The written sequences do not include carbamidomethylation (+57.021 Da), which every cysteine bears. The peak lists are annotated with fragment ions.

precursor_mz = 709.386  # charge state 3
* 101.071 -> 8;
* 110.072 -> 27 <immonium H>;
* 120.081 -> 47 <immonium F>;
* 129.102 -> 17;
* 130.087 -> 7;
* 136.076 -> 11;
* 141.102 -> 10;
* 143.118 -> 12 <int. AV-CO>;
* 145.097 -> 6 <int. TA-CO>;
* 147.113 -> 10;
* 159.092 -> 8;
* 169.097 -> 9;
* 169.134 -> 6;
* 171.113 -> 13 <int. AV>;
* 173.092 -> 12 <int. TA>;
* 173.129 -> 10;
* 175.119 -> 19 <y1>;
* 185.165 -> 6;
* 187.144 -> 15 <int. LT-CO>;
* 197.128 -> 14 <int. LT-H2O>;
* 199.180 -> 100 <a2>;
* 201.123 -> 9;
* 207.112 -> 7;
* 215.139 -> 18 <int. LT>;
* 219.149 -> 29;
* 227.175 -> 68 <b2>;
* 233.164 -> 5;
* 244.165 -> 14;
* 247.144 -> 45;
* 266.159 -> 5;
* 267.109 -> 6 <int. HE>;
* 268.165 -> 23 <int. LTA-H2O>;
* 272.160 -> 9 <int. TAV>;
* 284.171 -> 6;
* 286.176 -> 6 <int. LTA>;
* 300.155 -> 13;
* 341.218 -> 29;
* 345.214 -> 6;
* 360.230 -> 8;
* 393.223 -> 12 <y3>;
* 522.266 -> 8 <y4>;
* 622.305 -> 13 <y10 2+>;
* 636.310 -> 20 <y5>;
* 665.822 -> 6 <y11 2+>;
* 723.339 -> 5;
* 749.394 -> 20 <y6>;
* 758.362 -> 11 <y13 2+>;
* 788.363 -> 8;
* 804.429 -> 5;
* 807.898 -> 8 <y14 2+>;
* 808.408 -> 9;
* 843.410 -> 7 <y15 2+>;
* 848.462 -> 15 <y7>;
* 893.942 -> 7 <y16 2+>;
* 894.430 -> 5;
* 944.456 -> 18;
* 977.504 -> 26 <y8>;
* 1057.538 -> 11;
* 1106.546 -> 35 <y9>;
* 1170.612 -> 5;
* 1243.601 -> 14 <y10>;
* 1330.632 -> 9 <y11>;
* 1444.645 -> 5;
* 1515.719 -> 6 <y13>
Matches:
1. LLLTAVANSHEEVINEAFR, fairly confident, 90%
PTMs: none
Monoisotopic mass: 2125.1168 Da
Matched intensity: 64%
Taxon: Neurospora crassa

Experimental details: The sample material stems from Neurospora crassa. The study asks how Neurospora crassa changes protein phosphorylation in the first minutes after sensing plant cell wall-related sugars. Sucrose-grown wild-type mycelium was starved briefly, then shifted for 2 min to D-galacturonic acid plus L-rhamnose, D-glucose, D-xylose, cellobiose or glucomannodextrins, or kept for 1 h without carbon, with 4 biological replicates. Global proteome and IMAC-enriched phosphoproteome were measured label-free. Experimental condition: strain: FGSC 2489; genotype: wild type; medium: Vogel's salts, pre-grown on 2% sucrose; treatment: glucomannodextrins; dose: 2 mM; time: 2 minute. Cleaved with trypsin. Run on Q Exactive.